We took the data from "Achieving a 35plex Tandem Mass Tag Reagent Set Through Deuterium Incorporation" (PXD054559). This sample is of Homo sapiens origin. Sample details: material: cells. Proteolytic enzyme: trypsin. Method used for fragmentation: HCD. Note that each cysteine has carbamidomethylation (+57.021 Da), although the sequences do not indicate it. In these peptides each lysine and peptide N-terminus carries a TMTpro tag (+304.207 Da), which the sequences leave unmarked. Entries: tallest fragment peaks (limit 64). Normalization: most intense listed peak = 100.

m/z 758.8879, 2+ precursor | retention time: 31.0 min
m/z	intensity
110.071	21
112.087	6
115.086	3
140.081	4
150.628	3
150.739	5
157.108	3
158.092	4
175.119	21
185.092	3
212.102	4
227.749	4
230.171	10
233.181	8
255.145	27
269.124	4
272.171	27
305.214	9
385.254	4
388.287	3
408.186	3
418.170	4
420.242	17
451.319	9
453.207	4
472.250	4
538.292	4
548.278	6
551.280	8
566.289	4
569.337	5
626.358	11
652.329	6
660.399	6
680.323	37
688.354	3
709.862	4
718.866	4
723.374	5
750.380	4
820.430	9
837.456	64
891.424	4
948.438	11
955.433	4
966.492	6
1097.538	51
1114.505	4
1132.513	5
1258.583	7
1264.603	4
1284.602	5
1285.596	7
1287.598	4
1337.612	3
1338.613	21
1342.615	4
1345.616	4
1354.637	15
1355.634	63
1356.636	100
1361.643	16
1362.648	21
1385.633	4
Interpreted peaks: 175.119 is y1 +R, 272.171 is y2 +P, 385.254 is y3 +L, 569.337 is y5 +PS, 626.358 is y6 +G, 837.456 is y8 +PN, 966.492 is y9 +E, 1097.538 is y10 +M, 420.242 is b1 +D, 551.280 is b2 +M, 680.323 is b3 +E, 891.424 is b5 +PN, 948.438 is b6 +G, 1132.513 is b8 +PS, 157.108 is y1-H2O, 158.092 is y1-NH3, 255.145 is y2-NH3, 723.374 is y7-NH3, 820.430 is y8-NH3, 1114.505 is b8-H2O, 652.329 is a3, 750.380 is precursor-NH3^2, 185.092 is internal PS, 212.102 is internal PN, 269.124 is internal PNG, 453.207 is internal PNGPS, 566.289 is internal PNGPSL, 112.087 is imm(R-NH3), 305.214 is intact tag
Candidate: DMEPNGPSLPR
Reliability: 99%
Other candidates: none in contention
Theoretical neutral mass: 1515.7676 Da | Precursor mass error: -4.2 ppm | Share of listed intensity explained: 48% | Source protein: Oxysterol-binding protein-related protein 5 (OSBPL5, Q9H0X9) | Location: 48-58 | Species: Homo sapiens